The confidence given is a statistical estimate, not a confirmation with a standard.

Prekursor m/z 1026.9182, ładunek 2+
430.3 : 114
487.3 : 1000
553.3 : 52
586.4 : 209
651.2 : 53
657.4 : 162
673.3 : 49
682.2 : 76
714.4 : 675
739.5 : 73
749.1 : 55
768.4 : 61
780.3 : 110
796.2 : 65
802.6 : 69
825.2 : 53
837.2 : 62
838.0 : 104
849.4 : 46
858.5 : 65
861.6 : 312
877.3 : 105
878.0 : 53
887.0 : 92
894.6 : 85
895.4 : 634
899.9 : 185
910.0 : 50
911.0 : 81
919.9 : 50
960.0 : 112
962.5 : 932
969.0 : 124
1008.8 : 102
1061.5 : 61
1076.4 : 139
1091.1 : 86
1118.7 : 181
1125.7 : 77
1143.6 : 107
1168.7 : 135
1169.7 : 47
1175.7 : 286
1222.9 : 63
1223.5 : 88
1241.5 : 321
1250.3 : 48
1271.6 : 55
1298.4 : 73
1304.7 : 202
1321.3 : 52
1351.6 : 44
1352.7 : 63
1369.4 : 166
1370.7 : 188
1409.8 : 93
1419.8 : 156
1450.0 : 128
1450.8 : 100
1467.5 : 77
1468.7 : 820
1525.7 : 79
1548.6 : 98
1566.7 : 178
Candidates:
1. S(ph)LGS(ph)EDEGGVTFGAVGPTGR 99%
Error: -1.0 ppm | Cleavages seen: 14 of 19 | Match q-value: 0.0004 | Precursor neutral mass: 2051.822 Da
Ions assigned:
- y4, 430.3
- y5, 487.3
- y6, 586.4
- y7, 657.4
- y8, 714.4
- y9, 861.6
- y10, 962.5
- y11, 1061.5
- y12, 1118.7
- y13, 1175.7
- y14, 1304.7
- y15, 1419.8
- y17++, 858.5
- y18++, 887.0
- b14, 1467.5
- b15, 1566.7
- y17-H2O++, 849.4
- y18-H3PO4++, 838.0
- y18-H2O++, 878.0
- y19-H3PO4++, 894.6
- b6-H3PO4, 651.2
- b7-H3PO4, 780.3
- b8-H3PO4, 837.2
- b12-H3PO4, 1241.5
- b13-H3PO4, 1298.4
- b14-H3PO4, 1369.4
- b15-H3PO4, 1468.7
- b15-H2O, 1548.6
- b16-H3PO4, 1525.7

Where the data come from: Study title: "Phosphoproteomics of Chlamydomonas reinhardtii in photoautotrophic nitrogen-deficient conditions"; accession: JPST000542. Sample conditions: organism: Chlamydomonas reinhardtii; material: cells; genotype: wild type; medium: photoautotrophic, nitrogen-deficient, air with 5% CO2. Protease: trypsin. Mass spectrometer used: LTQ Orbitrap. Expect fragment mass errors of up to 0.5 m/z.